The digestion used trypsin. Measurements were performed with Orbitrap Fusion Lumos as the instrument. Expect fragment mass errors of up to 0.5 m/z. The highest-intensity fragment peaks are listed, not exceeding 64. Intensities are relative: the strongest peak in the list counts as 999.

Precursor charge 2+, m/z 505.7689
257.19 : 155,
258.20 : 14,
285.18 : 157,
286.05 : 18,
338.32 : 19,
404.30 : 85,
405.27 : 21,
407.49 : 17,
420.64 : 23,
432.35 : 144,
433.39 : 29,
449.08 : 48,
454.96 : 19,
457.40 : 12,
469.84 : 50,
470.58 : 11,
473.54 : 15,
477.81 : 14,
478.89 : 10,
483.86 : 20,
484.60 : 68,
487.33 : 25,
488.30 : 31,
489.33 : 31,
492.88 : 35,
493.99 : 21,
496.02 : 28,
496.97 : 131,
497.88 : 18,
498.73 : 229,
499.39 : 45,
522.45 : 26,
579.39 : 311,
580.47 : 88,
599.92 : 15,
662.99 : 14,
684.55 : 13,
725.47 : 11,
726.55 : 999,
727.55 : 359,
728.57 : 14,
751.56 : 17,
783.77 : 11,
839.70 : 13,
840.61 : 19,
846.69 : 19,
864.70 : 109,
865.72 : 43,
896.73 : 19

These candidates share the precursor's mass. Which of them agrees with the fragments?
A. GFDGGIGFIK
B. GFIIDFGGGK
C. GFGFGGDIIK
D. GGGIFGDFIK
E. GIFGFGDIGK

Answer D: GGGIFGDFIK. Series b and y, matched ions: 3 for A, 2 for B, 3 for C, 13 for D and 7 for E.

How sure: 0.99
What each peak is: 726.55 is y6 | 727.55 is y6 M+1 | 579.39 is y5 | 285.18 is b4 | 257.19 is a4 | 432.35 is b5 | 496.97 is p-18^2 | 864.70 is b9 | 580.47 is y5 M+1 | 404.30 is a5 | 449.08 is y8^2 | 865.72 is b9 M+1 | 489.33 is b6 | 433.39 is b5 M+1 | 522.45 is y4